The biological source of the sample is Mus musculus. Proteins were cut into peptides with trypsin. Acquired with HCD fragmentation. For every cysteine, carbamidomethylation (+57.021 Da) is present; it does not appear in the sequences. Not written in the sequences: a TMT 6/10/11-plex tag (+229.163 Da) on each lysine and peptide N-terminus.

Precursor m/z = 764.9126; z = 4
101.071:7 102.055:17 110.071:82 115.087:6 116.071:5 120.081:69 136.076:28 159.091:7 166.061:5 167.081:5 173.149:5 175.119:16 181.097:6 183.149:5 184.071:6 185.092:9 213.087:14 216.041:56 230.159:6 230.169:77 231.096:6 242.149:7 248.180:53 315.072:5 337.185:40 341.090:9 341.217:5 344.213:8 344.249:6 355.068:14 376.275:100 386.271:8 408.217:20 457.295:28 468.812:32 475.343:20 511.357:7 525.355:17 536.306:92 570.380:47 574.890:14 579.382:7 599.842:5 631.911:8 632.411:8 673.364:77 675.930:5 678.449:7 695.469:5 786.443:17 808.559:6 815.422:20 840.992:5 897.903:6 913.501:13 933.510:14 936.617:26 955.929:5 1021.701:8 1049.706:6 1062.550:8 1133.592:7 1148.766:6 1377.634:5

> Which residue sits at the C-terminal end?
Lysine, i.e. K.

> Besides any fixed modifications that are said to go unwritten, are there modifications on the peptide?
Yes. Mods: phosphorylation on Y14.

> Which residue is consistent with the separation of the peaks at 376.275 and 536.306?
A residue mass of 160.031, that of cysteine (C) with carbamidomethylation, matches the observed gap of 160.031.

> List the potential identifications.
RPLVLQLVNSTTEY[Phospho]AEFLHCK (prob. 90%)

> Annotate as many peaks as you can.
ion	m/z
y(1)	376.275
y(2)	536.306
Imm-H	110.071
y(3)	673.364
tag ion	230.169
Imm-F	120.081
Imm-Y(ph)	216.041
y(3)²⁺	337.185
b(6)²⁺	468.812
Imm-Y	136.076
b(6)	936.617
b(7)²⁺	525.355
y(4)	786.443
Imm-E	102.055
internal-TE-H2O	213.087
b(8)²⁺	574.890
y(5)	933.510
a(7)	1021.701
b(1)	386.271
b(9)²⁺+i	632.411
b(9)²⁺	631.911
y(6)	1062.550
b(4)-NH3	678.449
Imm-Q	101.071
internal-LQ	242.149
b(3)-NH3	579.382
y(7)	1133.592
b(7)	1049.706
b(8)	1148.766
y(12)²⁺	897.903
b(5)	808.559
internal-TE	231.096
b(13)²⁺	840.992
internal-Y[Phospho]A	315.072
b(4)	695.469
internal-VLQ	341.217